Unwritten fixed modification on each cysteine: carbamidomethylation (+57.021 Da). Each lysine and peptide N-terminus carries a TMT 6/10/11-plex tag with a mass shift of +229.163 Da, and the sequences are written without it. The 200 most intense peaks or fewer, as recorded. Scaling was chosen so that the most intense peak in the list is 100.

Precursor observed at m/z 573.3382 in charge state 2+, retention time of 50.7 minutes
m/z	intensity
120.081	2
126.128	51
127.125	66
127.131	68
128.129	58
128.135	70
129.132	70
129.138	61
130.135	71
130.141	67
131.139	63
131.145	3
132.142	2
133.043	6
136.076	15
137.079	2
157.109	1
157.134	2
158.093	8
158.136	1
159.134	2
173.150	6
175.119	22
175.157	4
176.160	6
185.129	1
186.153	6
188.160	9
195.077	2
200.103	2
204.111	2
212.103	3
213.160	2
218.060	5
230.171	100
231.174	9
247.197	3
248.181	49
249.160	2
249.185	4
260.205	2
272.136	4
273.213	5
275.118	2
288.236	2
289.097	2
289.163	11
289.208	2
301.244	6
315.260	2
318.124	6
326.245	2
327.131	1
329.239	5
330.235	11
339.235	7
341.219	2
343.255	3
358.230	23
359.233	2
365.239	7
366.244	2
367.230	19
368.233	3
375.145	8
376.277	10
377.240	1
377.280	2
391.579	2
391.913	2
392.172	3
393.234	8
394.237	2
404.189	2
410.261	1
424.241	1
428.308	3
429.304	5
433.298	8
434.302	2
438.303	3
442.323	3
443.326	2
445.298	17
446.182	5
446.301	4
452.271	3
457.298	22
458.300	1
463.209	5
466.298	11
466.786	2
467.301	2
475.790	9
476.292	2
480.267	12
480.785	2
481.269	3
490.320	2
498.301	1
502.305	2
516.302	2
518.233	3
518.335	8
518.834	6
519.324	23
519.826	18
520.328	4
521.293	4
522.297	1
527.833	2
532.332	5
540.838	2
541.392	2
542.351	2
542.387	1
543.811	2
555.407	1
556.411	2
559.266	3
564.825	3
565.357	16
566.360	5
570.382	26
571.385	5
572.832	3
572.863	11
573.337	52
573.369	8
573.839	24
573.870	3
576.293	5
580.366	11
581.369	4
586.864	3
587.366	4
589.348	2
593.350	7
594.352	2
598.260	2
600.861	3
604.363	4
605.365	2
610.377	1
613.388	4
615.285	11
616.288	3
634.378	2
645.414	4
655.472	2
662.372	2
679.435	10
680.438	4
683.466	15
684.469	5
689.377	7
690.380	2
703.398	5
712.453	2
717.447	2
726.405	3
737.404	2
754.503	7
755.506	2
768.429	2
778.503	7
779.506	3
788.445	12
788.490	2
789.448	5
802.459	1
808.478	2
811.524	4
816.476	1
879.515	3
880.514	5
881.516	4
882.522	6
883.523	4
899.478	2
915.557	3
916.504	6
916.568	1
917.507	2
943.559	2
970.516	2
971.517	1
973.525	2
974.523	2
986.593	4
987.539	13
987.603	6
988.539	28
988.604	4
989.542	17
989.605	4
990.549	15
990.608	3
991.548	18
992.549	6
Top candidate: QVLLAGCR
Probability: 0.99
Chemical formula: C46[13C]4H89N14[15N]O13S
Monoisotopic mass: 1144.6590 Da
Mass error: +2.5 ppm
From protein: 1-phosphatidylinositol 4,5-bisphosphate phosphodiesterase (Plcb4, Q91UZ1)
Location: 348-355
Taxon: Mus musculus
Order not fixed by the main ion series: none
Fragment ions:
126.128,tag reporter
127.125,tag reporter
127.131,tag reporter
128.129,tag reporter
128.135,tag reporter
129.132,tag reporter
129.138,tag reporter
130.135,tag reporter
130.141,tag reporter
131.139,tag reporter
131.145,tag reporter
132.142,tag reporter isotope
133.043,C(cam) immonium
157.109,y1-H2O+
158.093,y1-NH3+
175.119,y1+
230.171,intact tag
231.174,intact tag isotope
289.097,AGC internal
318.124,y2-NH3+
326.245,VLL internal
330.235,a1+
358.230,b1+
359.233,b1+ isotope
375.145,y3-NH3+
392.172,y3+
429.304,a2+
446.182,y4-NH3+
457.298,b2+
458.300,b2+ isotope
463.209,y4+
542.387,a3+
559.266,y5-NH3+
564.825,precursor-NH3++
570.382,b3+
571.385,b3+ isotope
573.337,precursor++
573.839,precursor++ isotope
576.293,y5+
655.472,a4+
683.466,b4+
684.469,b4+ isotope
689.377,y6+
690.380,y6+ isotope
754.503,b5+
755.506,b5+ isotope
788.445,y7+
789.448,y7+ isotope
811.524,b6+

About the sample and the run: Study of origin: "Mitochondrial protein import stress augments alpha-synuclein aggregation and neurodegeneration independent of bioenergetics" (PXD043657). The material is from Mus musculus. The sample: material: spinal cord, Triton X-100 insoluble fraction; extract: 0.5% Triton X-100 insoluble fraction. Digestion protease: trypsin. Measurements were performed with Orbitrap Fusion Lumos as the instrument.